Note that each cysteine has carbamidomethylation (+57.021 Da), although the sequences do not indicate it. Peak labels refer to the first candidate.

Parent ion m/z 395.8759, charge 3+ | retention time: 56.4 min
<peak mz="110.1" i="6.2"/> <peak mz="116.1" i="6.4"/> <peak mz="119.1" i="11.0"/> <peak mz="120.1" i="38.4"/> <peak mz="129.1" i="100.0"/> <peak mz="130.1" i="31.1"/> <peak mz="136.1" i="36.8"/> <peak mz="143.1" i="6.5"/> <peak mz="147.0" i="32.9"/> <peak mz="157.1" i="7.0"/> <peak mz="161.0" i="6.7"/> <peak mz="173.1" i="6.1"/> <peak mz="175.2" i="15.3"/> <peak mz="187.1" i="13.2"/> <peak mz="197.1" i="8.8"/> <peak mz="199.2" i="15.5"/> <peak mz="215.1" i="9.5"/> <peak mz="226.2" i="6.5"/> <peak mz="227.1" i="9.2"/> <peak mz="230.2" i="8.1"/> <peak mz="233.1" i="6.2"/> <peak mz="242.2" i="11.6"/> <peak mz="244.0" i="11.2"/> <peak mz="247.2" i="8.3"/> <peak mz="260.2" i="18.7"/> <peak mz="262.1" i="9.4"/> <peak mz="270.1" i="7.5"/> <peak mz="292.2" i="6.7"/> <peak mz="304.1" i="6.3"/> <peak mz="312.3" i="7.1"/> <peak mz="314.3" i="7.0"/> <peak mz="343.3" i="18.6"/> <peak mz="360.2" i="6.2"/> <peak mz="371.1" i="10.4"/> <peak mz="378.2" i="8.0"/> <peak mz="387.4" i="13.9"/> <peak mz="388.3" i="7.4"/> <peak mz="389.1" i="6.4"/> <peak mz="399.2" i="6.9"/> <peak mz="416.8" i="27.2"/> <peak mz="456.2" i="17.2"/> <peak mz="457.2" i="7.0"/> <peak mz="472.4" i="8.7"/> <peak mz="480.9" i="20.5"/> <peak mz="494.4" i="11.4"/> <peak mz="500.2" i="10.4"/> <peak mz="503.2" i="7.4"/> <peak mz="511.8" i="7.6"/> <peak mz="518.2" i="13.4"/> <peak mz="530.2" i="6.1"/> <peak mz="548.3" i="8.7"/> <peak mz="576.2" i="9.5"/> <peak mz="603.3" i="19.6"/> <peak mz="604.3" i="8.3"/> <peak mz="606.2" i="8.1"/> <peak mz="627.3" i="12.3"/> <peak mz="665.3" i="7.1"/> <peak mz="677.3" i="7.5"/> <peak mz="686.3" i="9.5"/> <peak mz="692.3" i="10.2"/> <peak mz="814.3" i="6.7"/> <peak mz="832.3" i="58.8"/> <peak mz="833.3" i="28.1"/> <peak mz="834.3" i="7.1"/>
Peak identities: 147.0 y1 +K, 260.2 y2 +L, 518.2 y4 +EE, 665.3 y5 +F, 292.2 b2 +YK, 197.1 b3++ +T, 399.2 b6++ +QFE, 129.1 y1-H2O, 242.2 y2-H2O, 371.1 y3-H2O, 120.1 Imm-F, 136.1 Imm-Y
Top candidate: YKTQFEELK - very strong, 99%
Chemical formula: C55H84N12O17
Share of listed intensity explained: 33%
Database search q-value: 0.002
Source protein: Nucleoprotein TPR (Tpr, F6ZDS4)
Species: Mus musculus
Observed mass: 1184.606 Da

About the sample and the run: Organism(s): Mus musculus. Experimental condition: material: foetal testis; time: embryonic day 16.5; genotype: Spocd1 HA-tagged (Spocd1HA/+); treatment: benzonase; extract: anti-HA immunoprecipitation. Enzymatic digestion was performed using trypsin. Instrument = Orbitrap Fusion Lumos; fragmentation = HCD. Expect fragment mass errors of up to 0.5 m/z.